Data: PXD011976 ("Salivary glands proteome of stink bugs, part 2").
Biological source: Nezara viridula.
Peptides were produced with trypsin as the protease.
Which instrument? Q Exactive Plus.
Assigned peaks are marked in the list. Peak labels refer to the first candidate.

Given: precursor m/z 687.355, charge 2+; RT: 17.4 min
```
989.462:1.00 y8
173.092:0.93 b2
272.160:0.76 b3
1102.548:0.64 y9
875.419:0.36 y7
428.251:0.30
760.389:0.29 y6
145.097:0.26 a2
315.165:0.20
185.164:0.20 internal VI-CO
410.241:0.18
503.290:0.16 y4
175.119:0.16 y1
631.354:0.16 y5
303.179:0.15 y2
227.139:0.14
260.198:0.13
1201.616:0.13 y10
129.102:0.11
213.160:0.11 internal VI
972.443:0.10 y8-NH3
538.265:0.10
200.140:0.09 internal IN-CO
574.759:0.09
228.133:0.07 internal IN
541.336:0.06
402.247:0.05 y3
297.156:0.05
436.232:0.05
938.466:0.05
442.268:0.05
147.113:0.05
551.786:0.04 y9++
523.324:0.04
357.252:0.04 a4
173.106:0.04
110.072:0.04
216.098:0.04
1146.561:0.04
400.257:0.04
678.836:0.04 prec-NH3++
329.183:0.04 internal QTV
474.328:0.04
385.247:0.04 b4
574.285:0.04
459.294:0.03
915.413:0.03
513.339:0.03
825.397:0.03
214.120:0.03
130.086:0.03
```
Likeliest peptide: TAVINDEQTVQR, confident
Elemental formula: C56H96N18O22 | Bond coverage: 10 of 11 | Precursor neutral mass: 1372.695 Da | Order not fixed by the main ion series: T1-A2